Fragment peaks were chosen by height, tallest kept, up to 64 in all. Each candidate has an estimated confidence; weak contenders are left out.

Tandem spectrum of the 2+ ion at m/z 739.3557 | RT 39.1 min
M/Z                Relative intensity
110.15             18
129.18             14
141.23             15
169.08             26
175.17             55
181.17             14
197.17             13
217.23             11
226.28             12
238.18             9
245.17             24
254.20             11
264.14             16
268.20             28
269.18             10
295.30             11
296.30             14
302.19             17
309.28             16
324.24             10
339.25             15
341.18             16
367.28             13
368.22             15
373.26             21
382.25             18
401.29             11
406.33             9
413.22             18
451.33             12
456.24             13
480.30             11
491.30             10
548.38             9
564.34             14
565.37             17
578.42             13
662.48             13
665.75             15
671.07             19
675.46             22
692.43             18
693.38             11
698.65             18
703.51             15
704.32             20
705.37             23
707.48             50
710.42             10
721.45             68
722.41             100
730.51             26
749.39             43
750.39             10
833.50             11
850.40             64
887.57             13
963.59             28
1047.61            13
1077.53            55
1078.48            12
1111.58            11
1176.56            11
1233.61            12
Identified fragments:
- y1, 175.17
- y5, 491.30
- y6, 578.42
- y7, 692.43
- y8, 749.39
- y9, 850.40
- y10, 963.59
- y11, 1077.53
- y12, 1176.56
- y13, 1233.61
- b2, 245.17
- b3, 302.19
- b4, 401.29
- a2, 217.23
- a4, 373.26
- precursor-H2O++, 730.51
- y7 13C, 693.38
- y8 13C, 750.39
- y11 13C, 1078.48
Hits:
#1 M[Oxidation]PGVNLTGNSASGTR (confident, 99%)
Molecular formula: C58H100N20O23S
Theoretical neutral mass: 1476.6991 Da
Intensity explained: 35%
Cleavages seen: 10 of 14
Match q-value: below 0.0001
Neutral mass: 1476.697 Da

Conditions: Proteins were subjected to digestion with trypsin. Acquisition was done on Orbitrap Fusion Lumos. The fragment scans are low resolution (about ±0.5 m/z).